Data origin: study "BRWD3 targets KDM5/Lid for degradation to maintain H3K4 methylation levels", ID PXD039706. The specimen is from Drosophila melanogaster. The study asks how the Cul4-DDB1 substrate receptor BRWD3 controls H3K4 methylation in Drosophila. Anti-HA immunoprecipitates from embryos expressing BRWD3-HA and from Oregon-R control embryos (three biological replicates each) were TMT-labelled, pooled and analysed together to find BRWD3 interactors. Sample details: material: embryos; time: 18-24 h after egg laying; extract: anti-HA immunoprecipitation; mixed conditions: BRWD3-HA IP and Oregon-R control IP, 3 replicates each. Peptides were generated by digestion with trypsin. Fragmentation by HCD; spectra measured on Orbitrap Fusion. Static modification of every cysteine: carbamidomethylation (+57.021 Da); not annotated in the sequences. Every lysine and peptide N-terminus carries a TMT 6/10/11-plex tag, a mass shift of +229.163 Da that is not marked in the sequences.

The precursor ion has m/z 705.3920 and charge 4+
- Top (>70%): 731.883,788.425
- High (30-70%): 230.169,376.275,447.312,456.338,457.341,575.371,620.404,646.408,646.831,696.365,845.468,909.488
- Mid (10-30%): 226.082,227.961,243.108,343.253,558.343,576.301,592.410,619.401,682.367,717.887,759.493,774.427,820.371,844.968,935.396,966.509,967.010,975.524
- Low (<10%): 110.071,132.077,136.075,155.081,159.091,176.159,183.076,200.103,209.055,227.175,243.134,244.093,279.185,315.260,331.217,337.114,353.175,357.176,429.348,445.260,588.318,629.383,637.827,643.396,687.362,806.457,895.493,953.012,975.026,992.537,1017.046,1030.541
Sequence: TNMEDDKVALLENQLAQAK
How sure: near certain
Molecular formula: C113[13C]12H211N28[15N]3O39S
Calculated mass: 2817.5515 Da
Precursor error: -4.5 ppm
Explained intensity: 71%
Neutral mass: 2817.539 Da
Residues whose order the peaks leave open: E4-D5
Annotated peaks: 200.103 = int AQ | 226.082 = int EN-H2O | 227.175 = int LL | 230.169 = tag ion | 243.108 = int NQ | 243.134 = int LE | 244.093 = int EN | 331.217 = b1 | 357.176 = int LEN | 376.275 = y1 | 445.260 = b2 | 447.312 = y2 | 558.343 = y3-NH3 | 575.371 = y3 | 576.301 = b3 | 588.318 = int DDK | 629.383 = y4-NH3 | 637.827 = b7-H2O 2+ | 643.396 = int DKVA | 646.408 = y4 | 646.831 = b7 2+ | 687.362 = b8-H2O 2+ | 696.365 = b8 2+ | 731.883 = b9 2+ | 759.493 = y5 | 788.425 = b10 2+ | 820.371 = b5 | 844.968 = b11 2+ | 845.468 = b11 2+ iso1 | 909.488 = b12 2+ | 935.396 = b6 | 966.509 = b13 2+ | 967.010 = b13 2+ iso1 | 1030.541 = b14 2+